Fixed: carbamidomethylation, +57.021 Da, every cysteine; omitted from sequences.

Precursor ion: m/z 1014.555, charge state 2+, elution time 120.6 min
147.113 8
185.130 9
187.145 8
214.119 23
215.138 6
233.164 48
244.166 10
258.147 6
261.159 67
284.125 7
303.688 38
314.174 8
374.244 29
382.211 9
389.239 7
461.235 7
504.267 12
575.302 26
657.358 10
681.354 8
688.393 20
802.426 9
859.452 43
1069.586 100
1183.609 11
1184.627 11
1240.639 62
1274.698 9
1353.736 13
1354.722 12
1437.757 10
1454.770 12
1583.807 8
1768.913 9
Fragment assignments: 147.11: y1 +K | 389.24: y3 +LE | 504.27: y4 +D | 575.30: y5 +A | 688.39: y6 +I | 802.43: y7 +N | 859.45: y8 +G | 1069.59: y10 +PL | 1240.64: y12 +GN | 1353.74: y13 +L | 1454.77: y14 +T | 1583.81: y15 +E | 261.16: b2 +FI | 374.24: b3 +I | 258.15: y2-H2O | 1437.76: y14-NH3 | 657.36: b6-H2O | 233.16: a2 | 185.13: internal IA | 187.15: internal TL-CO | 215.14: internal TL
Match: FIIAETLGNPLGNIADLEK (0.99)
Modifications: none
Chemical formula: C92H150N22O29
Calculated monoisotopic mass: 2027.0939 Da
Matched intensity: 76%
Protein match: O-acetylhomoserine aminocarboxypropyltransferase/cysteine synthase (IGS65_002430, A0AAX1K3H3)
Residues: 150-168
Taxon: Streptococcus mutans
Order not shown by the fragments: F1-I2, G8-N9, P10-L11, L17-E18

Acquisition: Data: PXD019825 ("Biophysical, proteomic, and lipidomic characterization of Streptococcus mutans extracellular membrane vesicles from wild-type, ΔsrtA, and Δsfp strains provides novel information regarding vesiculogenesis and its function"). This sample is of Streptococcus mutans serotype C origin. Experimental condition: material: cytoplasmic membrane; medium: Terleckyj defined medium; genotype: wild type. The protease here was trypsin. Tandem mass spectra were obtained on Q Exactive HF.